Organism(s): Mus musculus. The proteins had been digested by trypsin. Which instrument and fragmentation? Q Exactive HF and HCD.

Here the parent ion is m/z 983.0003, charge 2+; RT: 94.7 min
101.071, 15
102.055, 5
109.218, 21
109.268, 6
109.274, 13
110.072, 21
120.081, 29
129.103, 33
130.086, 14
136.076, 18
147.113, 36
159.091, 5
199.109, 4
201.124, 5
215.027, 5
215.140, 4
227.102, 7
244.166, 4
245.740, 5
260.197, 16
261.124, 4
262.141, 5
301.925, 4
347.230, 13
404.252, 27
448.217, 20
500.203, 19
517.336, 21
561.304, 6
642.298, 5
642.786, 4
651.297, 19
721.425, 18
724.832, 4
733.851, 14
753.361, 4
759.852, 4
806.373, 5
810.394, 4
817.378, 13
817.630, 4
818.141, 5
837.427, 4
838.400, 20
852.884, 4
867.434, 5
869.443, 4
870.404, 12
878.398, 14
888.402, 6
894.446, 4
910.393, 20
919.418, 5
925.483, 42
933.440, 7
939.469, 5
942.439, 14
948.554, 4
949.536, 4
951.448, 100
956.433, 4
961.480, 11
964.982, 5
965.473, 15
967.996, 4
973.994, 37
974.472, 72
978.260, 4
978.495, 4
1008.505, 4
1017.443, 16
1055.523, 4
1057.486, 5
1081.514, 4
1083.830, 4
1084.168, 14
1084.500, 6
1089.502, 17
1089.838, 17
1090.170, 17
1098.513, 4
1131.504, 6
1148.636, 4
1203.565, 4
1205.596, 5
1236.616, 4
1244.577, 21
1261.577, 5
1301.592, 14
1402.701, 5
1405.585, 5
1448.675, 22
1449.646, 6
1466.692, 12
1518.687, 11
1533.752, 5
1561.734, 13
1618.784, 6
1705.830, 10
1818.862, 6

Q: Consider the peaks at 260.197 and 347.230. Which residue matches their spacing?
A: The two peaks differ by 87.033; this matches serine (S), residue mass 87.032.

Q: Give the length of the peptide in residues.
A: Residues: 18.

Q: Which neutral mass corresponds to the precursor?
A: The value is 1963.986 Da, the product of (m/z − 1.00728) and 2.

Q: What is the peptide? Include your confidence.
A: DSQAQRMAENLGFLGSLK (confidence 0.98)

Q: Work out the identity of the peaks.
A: {"101.07": "imm. Q", "102.06": "imm. E", "120.08": "imm. F", "129.10": "y1-H2O+", "130.09": "y1-NH3+", "147.11": "y1+", "201.12": "SL internal", "260.20": "y2+", "347.23": "y3+", "404.25": "y4+", "517.34": "y5+", "642.30": "b12-H2O++", "642.79": "b12-NH3++", "651.30": "b12++", "721.43": "y7+", "724.83": "b13++", "817.38": "b7+", "870.40": "b8-H2O+", "888.40": "b8+", "925.48": "y17++", "948.55": "y9+", "973.99": "parent-H2O++", "974.47": "parent-NH3++", "1017.44": "b9+", "1131.50": "b10+", "1148.64": "y11+", "1244.58": "b11+", "1301.59": "b12+", "1448.68": "b13+", "1533.75": "a14+", "1561.73": "b14+", "1618.78": "b15+", "1705.83": "b16+", "1818.86": "b17+"}

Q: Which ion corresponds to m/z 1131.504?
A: At m/z 1131.504: b10+, corresponding to the first 10 residues (DSQAQRMAEN), charge 1+.

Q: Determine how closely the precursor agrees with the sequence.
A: Theoretical m/z = 982.9966, thus error = +3.8 ppm.

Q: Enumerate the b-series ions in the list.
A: b7, b8, b9, b10, b11, b12, b13, b14, b15, b16 and b17.